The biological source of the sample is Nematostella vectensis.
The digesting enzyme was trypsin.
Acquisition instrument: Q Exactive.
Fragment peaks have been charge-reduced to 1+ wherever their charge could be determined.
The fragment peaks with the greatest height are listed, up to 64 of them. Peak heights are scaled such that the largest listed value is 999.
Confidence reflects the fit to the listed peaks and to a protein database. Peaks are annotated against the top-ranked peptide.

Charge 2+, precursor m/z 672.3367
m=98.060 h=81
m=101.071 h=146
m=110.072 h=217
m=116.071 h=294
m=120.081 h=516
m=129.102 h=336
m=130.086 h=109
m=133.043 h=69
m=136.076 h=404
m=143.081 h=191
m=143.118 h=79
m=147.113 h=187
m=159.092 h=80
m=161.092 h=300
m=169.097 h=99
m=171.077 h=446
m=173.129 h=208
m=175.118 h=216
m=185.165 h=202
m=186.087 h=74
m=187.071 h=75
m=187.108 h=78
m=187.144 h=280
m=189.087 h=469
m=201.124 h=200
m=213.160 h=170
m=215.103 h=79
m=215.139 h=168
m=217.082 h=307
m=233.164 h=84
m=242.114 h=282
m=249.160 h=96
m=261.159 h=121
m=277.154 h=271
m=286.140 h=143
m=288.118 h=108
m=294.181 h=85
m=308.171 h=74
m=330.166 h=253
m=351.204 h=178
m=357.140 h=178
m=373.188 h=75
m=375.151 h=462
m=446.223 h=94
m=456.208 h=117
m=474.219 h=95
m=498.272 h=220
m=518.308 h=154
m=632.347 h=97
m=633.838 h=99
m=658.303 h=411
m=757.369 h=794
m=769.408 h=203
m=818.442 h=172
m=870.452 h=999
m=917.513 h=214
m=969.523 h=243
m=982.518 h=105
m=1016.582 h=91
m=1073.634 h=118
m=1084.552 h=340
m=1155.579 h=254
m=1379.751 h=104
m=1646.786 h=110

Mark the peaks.
| m/z | ion |
|---|---|
| 120.08 | Imm-F |
| 129.10 | y1-H2O |
| 130.09 | y1-NH3 |
| 133.04 | Imm-C(cam) |
| 147.11 | y1 |
| 161.09 | a2 |
| 171.08 | b2-H2O |
| 185.17 | int. VI-CO |
| 187.07 | int. AD |
| 187.11 | int. DV-CO |
| 189.09 | b2 |
| 213.16 | int. VI |
| 215.10 | int. DV |
| 242.11 | b3-H2O |
| 277.15 | y2-NH3 |
| 286.14 | int. ADV |
| 288.12 | int. TAD |
| 294.18 | y2 |
| 351.20 | y3 |
| 357.14 | b4-H2O |
| 373.19 | int. IVC(+57.02) |
| 375.15 | b4 |
| 446.22 | a5 |
| 456.21 | b5-H2O |
| 474.22 | b5 |
| 498.27 | y4 |
| 658.30 | y5 |
| 757.37 | y6 |
| 870.45 | y7 |
| 969.52 | y8 |
| 1084.55 | y9 |
| 1155.58 | y10 |

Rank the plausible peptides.
STADVIVC(+57.02)FGFK (confidence 0.99)

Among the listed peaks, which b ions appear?
b2, b4 and b5.

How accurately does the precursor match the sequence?
Calc. m/z 672.3368, error -0.2 ppm.